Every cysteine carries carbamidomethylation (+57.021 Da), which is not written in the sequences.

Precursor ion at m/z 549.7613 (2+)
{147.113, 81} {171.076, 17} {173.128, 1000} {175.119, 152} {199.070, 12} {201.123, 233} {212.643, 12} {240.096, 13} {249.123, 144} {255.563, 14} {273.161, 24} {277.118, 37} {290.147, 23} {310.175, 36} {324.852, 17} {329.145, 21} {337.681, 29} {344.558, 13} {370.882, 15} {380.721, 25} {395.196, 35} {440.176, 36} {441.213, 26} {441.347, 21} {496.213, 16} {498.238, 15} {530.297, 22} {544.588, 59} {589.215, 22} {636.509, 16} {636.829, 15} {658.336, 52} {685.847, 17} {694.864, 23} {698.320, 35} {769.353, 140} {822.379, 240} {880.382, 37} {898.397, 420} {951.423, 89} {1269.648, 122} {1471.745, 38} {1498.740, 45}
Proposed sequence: TVEAEQMYK
Confidence: high
Mods: none; Mass error: +1.6 ppm; Explained intensity: 59%; Bonds covered: 6 of 8; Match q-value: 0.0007; Order not shown by the fragments: T1-V2, E5-Q6
Interpreted peaks: [(147.11, "y1"), (310.18, "y2"), (441.21, "y3"), (698.32, "y5"), (769.35, "y6"), (898.40, "y7"), (201.12, "b2"), (880.38, "y7-H2O"), (173.13, "a2"), (329.15, "AEQ internal")]

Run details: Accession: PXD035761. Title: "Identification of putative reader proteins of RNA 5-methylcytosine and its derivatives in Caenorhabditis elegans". Organism(s): Caenorhabditis elegans. Digest: trypsin. MS/MS acquired on Q Exactive. Peaks come from MaxQuant's processed lists, in which most multiply charged fragments are given as 1+.